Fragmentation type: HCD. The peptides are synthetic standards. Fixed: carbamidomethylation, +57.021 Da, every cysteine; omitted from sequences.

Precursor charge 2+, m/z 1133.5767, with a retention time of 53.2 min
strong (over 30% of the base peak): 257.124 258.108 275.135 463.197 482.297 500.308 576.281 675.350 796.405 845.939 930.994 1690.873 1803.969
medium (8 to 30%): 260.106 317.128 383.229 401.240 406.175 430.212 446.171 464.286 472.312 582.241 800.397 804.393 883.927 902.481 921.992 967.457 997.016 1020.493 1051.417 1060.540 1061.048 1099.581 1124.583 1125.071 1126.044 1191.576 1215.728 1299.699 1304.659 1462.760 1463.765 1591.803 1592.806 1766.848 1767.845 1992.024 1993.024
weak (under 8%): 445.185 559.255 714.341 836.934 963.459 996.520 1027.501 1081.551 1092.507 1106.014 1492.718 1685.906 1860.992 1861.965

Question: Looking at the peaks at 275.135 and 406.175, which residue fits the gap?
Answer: The residue mass of methionine (M) is 131.040, which matches the gap of 131.040.

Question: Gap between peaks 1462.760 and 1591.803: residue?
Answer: The residue matching the gap of 129.043 is glutamate (E), residue mass 129.043.

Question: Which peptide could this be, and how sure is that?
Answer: LVSTVPKNMESIYEVLGMQQ
Confidence in the match: 99%

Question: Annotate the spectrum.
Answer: 257.124 -> y2-H2O | 258.108 -> y2-NH3 | 260.106 -> internal MQ | 275.135 -> y2 | 317.128 -> internal GMQ | 383.229 -> b4-H2O | 401.240 -> b4 | 406.175 -> y3 | 430.212 -> internal LGMQ | 445.185 -> y4-H2O | 446.171 -> y4-NH3 | 463.197 -> y4 | 472.312 -> a5 | 482.297 -> b5-H2O | 500.308 -> b5 | 559.255 -> y5-NH3 | 576.281 -> y5 | 675.350 -> y6 | 796.405 -> b14^2+ | 804.393 -> y7 | 836.934 -> b15-H2O^2+ | 845.939 -> b15^2+ | 883.927 -> y15^2+ | 902.481 -> b16^2+ | 921.992 -> b17-H2O^2+ | 930.994 -> b17^2+ | 967.457 -> y8 | 996.520 -> b18^2+ | 997.016 -> b18^2+ M+1 | 1027.501 -> y18^2+ | 1060.540 -> b19^2+ | 1061.048 -> b19^2+ M+1 | 1099.581 -> b10 | 1125.071 -> parent-NH3^2+ | 1299.699 -> b12 | 1462.760 -> b13 | 1463.765 -> b13 M+1 | 1591.803 -> b14 | 1592.806 -> b14 M+1 | 1690.873 -> b15 | 1766.848 -> y15 | 1767.845 -> y15 M+1 | 1803.969 -> b16 | 1860.992 -> b17 | 1992.024 -> b18 | 1993.024 -> b18 M+1

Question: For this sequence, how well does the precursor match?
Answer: Taking 1133.5765 as the calculated m/z, the error equals +0.2 ppm.